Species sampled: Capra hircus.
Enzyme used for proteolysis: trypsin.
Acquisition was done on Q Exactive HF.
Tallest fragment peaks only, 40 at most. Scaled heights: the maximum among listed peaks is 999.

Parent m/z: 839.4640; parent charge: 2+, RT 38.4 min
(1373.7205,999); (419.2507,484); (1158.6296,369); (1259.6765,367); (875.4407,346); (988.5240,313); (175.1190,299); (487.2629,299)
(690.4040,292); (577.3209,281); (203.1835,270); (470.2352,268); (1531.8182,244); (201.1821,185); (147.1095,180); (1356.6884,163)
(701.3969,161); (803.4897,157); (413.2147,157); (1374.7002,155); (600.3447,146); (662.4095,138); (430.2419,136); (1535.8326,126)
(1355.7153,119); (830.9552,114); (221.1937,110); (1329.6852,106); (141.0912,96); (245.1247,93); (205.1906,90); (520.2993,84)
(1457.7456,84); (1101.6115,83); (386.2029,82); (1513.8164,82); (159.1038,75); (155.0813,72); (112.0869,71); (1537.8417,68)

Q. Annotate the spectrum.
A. immonium R-NH3 112.0869, internal GP 155.0813, y1 175.1190, y2-NH3 245.1247, y4-NH3 413.2147, b1 419.2507, y4 430.2419, y5-NH3 470.2352, y5 487.2629, b2 520.2993, b3 577.3209, y6 600.3447, a4 662.4095, b4 690.4040, y7 701.3969, b5 803.4897, p-NH3^2 830.9552, y8 875.4407, y9 988.5240, y10 1101.6115, y11 1158.6296, y12 1259.6765

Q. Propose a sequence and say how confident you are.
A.
* (itraq8)-NTGIIC(pam)TIGPASR, fairly high, 90%

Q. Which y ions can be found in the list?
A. y1, y4, y5, y6, y7, y8, y9, y10, y11 and y12.

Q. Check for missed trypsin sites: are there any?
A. It has none.